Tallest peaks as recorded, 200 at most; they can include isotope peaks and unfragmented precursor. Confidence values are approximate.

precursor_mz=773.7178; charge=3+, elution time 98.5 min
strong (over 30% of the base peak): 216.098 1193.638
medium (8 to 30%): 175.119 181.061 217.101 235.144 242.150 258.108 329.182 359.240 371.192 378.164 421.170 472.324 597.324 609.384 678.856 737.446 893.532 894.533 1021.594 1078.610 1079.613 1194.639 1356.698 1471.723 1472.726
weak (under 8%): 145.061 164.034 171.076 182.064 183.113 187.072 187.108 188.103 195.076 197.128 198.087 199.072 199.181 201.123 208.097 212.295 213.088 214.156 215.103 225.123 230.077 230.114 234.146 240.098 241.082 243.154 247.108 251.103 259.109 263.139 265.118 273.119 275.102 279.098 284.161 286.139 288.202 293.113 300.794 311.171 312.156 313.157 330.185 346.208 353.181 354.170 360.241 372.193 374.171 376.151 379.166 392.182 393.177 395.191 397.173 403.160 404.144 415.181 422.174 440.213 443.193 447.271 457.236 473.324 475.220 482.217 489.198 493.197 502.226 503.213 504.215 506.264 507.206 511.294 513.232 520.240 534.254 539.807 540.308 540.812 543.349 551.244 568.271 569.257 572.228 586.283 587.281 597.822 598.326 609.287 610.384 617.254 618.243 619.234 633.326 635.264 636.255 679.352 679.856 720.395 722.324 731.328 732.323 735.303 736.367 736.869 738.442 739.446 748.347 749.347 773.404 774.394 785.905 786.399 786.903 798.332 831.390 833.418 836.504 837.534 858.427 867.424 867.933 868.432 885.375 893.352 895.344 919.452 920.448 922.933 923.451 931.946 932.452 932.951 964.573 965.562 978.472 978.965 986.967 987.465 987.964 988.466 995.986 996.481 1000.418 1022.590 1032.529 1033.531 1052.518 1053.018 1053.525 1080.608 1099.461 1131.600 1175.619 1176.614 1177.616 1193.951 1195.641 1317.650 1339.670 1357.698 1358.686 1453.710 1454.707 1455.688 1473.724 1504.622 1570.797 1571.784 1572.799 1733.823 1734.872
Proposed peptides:
* SQIQEYVDYN[Deamidated]GGAGVQHIALR (0.99)
Mods: deamidation on N10
Calculated mass: 2318.1291 Da
Matched intensity: 80%
Bond coverage: 19 of 20
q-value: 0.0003
Protein match: 4-hydroxyphenylpyruvate dioxygenase (Hpd, P32755)
Location: 250-270
Order taken from the database: S1-Q2
Fragment matches:
  175.119 y1
  187.108 int VD-CO
  188.103 a2
  198.087 b2-H2O
  199.072 b2-NH3
  214.156 int QI-CO
  215.103 int VD
  216.098 b2
  217.101 b2 13C
  230.077 int N[Deamidated]GG
  230.114 int QE-CO
  235.144 int YV-CO
  240.098 int QE-H2O
  242.150 int QI
  243.154 int QI 13C
  251.103 int DY-CO
  258.108 int QE
  259.109 int QE 13C
  263.139 int YV
  265.118 int EY-CO
  275.102 int EY-H2O
  279.098 int DY
  288.202 y2
  293.113 int EY
  311.171 b3-H2O
  312.156 b3-NH3
  329.182 b3
  330.185 b3 13C
  353.181 int IQE-H2O
  359.240 y3
  360.241 y3 13C
  371.192 int IQE
  372.193 int IQE 13C
  374.171 int EYV-H2O
  378.164 int YVD
  379.166 int YVD 13C
  392.182 int EYV
  403.160 int QEY-H2O
  421.170 int QEY
  422.174 int QEY 13C
  440.213 b4-NH3
  447.271 y8 2+
  457.236 b4
  472.324 y4
  473.324 y4 13C
  507.206 int EYVD
  511.294 y10 2+
  520.240 int QEYV
  534.254 int IQEY
  539.807 y11 2+
  540.308 y11 2+ 13C
  540.812 y11 2+ 13C2
  568.271 b5-H2O
  569.257 b5-NH3
  586.283 b5
  587.281 b5 13C
  597.324 y12 2+
  597.822 y12 2+ 13C
  598.326 y12 2+ 13C2
  609.384 y5
  610.384 y5 13C
  678.856 y13 2+
  679.352 y13 2+ 13C
  679.856 y13 2+ 13C2
  731.328 b6-H2O
  732.323 b6-NH3
  736.367 y14 2+
  736.869 y14 2+ 13C
  737.446 y6
  738.442 y6 13C
  739.446 y6 13C2
  749.347 b6
  785.905 y15 2+
  831.390 b7-NH3
  836.504 y7
  858.427 y16-H2O 2+
  867.424 y16 2+
  867.933 y16 2+ 13C
  868.432 y16 2+ 13C2
  893.532 y8
  894.533 y8 13C
  923.451 y17-NH3 2+
  931.946 y17 2+
  932.452 y17 2+ 13C
  932.951 y17 2+ 13C2
  964.573 y9
  986.967 y18-H2O 2+
  987.465 y18-NH3 2+
  987.964 y18-NH3 2+ 13C
  988.466 y18-NH3 2+ 13C2
  995.986 y18 2+
  996.481 y18 2+ 13C
  1021.594 y10
  1022.590 y10 13C
  1052.518 y19 2+
  1053.018 y19 2+ 13C
  1053.525 y19 2+ 13C2
  1078.610 y11
  1079.613 y11 13C
  1080.608 y11 13C2
  1176.614 y12-NH3
  1177.616 y12-NH3 13C
  1193.638 y12
  1194.639 y12 13C
  1195.641 y12 13C2
  1339.670 y13-NH3
  1356.698 y13
  1357.698 y13 13C
  1453.710 y14-H2O
  1454.707 y14-H2O 13C
  1471.723 y14
  1472.726 y14 13C
  1473.724 y14 13C2
  1570.797 y15

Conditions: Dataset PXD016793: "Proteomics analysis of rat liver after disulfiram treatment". The material is from Rattus norvegicus. The study asks how long-term dietary disulfiram changes the liver proteome in relation to its anti-obesity effects. Male Sprague-Dawley rats were fed standard diet alone or supplemented with a low or high dose of disulfiram for 12 weeks (8 per group). Livers were analysed by label-free proteomics. enzyme=trypsin. Run on Q Exactive, fragmented with HCD.